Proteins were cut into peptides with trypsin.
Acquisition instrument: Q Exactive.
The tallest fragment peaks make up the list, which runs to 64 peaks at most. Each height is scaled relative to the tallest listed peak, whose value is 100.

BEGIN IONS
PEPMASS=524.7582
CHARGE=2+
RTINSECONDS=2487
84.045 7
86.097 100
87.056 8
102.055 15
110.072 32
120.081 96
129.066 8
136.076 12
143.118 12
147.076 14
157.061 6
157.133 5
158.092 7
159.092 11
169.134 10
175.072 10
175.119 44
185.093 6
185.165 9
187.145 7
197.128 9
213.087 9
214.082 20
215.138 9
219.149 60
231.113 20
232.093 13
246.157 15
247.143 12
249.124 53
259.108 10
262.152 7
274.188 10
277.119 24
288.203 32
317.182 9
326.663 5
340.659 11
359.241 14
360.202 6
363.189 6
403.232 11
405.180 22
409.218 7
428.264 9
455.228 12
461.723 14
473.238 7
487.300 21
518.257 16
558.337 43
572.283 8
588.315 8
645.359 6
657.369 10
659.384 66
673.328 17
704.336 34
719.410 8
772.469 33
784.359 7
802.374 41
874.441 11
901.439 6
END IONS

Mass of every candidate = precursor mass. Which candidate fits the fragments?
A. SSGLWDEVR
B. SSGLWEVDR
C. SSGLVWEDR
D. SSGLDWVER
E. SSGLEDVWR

A (SSGLWDEVR).

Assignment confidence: 98%
Annotated peaks:
mz,ion
84.045,imm(E-H2O)
86.097,imm(L/I)
102.055,imm(E)
147.076,a2
157.061,b2-H2O
158.092,y1-NH3
159.092,imm(W)
175.072,b2
175.119,y1
214.082,b3-H2O
232.093,b3
274.188,y2
403.232,y3
409.218,y6 2+
518.257,y4
704.336,y5
874.441,y7
Probably co-isolated: EFLTAQIAR/2 at m/z 524.79, with y2 246.157, b2 277.119, y3 359.241, y4 487.300, y5 558.337, y6 659.384, y7 772.469